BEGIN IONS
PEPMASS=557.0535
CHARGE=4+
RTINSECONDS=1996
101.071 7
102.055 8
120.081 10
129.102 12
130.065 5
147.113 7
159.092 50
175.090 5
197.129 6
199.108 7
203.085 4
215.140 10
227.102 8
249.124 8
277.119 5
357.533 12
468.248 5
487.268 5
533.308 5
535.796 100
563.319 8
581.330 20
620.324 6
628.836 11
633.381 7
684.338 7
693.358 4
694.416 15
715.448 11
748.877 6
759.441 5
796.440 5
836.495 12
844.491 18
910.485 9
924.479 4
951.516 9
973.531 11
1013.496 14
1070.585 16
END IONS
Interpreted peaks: 535.796 is y9++ | 159.092 is imm W | 581.330 is b5-H2O | 844.491 is y7 | 1070.585 is y9 | 694.416 is b6-H2O | 357.533 is y9+++ | 129.102 is y1-H2O | 715.448 is y6 | 628.836 is y10++ | 973.531 is y8 | 215.140 is a2 | 951.516 is b8-H2O | 227.102 is internal PE | 102.055 is a1 | 147.113 is y1 | 101.071 is imm Q | 199.108 is internal PE-CO | 748.877 is y12-NH3++ | 620.324 is y10-NH3++ | 468.248 is b4-H2O | 487.268 is y8++ | 693.358 is y11++
Potential peptides:
* EIDKLIQEWPEEGIRIEK, probability 0.90
Precursor mass error: +4.9 ppm
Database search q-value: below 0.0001
Protein match: DNA topoisomerase 1 (topA, F0RCB6)
Taxon: Cellulophaga lytica
Precursor neutral mass: 2224.185 Da
Stretches of unproven order: E1-Q7, G13-E17

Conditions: The study's record names Cellulophaga lytica and Pseudosulfitobacter pseudonitzschiae. Recorded for this sample: material: cells from agar colonies; medium: RMAR agar (1.2% agar). The protein sample was treated with trypsin for digestion. Instrument used: Orbitrap Exploris 480. Fragmentation used: HCD.